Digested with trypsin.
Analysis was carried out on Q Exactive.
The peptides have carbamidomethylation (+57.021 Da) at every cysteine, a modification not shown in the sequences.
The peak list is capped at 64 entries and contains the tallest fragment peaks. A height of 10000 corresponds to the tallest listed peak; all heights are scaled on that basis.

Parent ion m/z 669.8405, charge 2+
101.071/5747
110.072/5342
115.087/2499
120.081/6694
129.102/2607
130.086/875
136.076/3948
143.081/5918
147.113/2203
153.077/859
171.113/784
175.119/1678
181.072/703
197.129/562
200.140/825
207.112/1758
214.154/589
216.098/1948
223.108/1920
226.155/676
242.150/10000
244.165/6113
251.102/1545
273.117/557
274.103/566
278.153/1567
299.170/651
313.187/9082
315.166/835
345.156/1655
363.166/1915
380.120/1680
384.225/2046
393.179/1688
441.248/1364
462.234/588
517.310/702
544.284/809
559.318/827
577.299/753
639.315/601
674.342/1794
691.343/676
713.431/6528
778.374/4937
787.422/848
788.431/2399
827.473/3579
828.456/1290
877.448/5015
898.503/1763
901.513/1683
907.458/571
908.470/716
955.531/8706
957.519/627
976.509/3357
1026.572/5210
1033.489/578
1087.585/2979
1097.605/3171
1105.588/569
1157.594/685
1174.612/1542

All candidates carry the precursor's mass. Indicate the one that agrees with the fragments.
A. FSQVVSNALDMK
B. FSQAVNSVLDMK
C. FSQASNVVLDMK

It is A, FSQVVSNALDMK. Count the b and y ions that match: 10 for A, 5 for B and 5 for C.

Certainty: 0.99
Peak annotations:
147.113 → y1
278.153 → y2
393.179 → y3
577.299 → y5
691.343 → y6
778.374 → y7
877.448 → y8
976.509 → y9
363.166 → b3
462.234 → b4
129.102 → y1-H2O
130.086 → y1-NH3
345.156 → b3-H2O
207.112 → a2
273.117 → internal SNA
299.170 → internal NAL
315.166 → internal SQV
101.071 → immonium Q
120.081 → immonium F